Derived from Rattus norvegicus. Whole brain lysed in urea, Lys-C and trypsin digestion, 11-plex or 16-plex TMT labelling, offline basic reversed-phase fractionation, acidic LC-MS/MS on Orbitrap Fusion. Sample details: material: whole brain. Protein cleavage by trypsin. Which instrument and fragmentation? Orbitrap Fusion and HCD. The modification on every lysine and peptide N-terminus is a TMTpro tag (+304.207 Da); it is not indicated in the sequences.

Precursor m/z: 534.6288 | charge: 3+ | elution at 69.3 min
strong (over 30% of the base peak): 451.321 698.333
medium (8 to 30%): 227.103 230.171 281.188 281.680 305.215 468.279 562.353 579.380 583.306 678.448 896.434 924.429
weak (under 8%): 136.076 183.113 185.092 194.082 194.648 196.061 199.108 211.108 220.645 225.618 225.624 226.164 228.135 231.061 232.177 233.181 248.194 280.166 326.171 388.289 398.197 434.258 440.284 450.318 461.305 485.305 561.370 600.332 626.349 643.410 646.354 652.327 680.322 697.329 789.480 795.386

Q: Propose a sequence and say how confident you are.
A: YDDPEVQK, 0.99

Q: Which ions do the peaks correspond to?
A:
698.33: b3
451.32: y1
579.38: y2
583.31: b2
924.43: b5
562.35: y2-NH3
227.10: internal PE
305.22: cleaved tag
468.28: b1
281.68: y2-NH3++
678.45: y3
896.43: a5
199.11: internal PE-CO
561.37: y2-H2O
795.39: b4
440.28: a1
680.32: b3-H2O
226.16: y1++
789.48: y4-H2O
228.14: internal VQ
326.17: internal PEV
136.08: immonium Y
231.06: internal DD

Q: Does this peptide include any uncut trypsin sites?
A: No site was missed.

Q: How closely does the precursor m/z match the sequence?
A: The mass error is +3.2 ppm, as the calculated m/z is 534.6271.

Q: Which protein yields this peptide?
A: Stress-70 protein, mitochondrial (Hspa9, P48721), residues 128 to 135.